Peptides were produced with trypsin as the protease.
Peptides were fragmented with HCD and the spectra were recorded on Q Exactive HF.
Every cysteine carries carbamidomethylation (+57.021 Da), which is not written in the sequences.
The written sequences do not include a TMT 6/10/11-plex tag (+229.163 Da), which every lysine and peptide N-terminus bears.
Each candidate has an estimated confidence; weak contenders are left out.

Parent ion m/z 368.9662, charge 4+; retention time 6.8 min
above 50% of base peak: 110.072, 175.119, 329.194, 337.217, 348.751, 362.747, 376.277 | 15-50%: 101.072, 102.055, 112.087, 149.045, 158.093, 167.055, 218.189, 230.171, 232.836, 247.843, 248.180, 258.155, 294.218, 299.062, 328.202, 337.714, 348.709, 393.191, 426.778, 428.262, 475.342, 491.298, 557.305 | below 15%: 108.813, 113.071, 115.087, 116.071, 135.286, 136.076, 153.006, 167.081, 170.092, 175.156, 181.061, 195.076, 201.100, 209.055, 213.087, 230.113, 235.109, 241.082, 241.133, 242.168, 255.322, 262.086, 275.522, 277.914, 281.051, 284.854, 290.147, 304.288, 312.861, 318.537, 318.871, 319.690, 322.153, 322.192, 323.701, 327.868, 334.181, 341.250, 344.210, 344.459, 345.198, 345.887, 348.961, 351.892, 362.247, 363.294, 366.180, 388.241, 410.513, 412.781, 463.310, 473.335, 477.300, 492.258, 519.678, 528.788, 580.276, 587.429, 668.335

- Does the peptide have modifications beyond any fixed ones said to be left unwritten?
  Yep: oxidation on M7.

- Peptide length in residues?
  It contains 8 residues.

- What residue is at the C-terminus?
  Arginine (R).

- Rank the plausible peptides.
  KHQEVAM[Oxidation]R - 99%

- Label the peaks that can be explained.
  Q immonium (101.072); E immonium (102.055); H immonium (110.072); R-NH3 immonium (112.087); y1-NH3 (158.093); y1 (175.119); tag ion (230.171); b2(3+) (242.168); y2-CH4SO (258.155); b3(3+) (284.854); b1(2+) (294.218); y2 (322.153); b4(3+) (327.868); b4(3+)+i (328.202); y3-CH4SO (329.194); b2(2+) (362.747); y6-H2O(2+) (366.180); y3 (393.191); b3(2+) (426.778); y4-CH4SO (428.262); b4(2+) (491.298); y4 (492.258); y5-CH4SO (557.305); b1 (587.429)

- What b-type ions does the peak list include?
  b1, b2, b3 and b4.

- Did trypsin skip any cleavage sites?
  1; cleavage was missed after K1.

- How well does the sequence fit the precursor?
  Calculated m/z: 368.9657; error: +1.5 ppm.

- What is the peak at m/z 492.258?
  At m/z 492.258 the ion is y4, which denotes the last 4 residues (VAMR), charge 1+.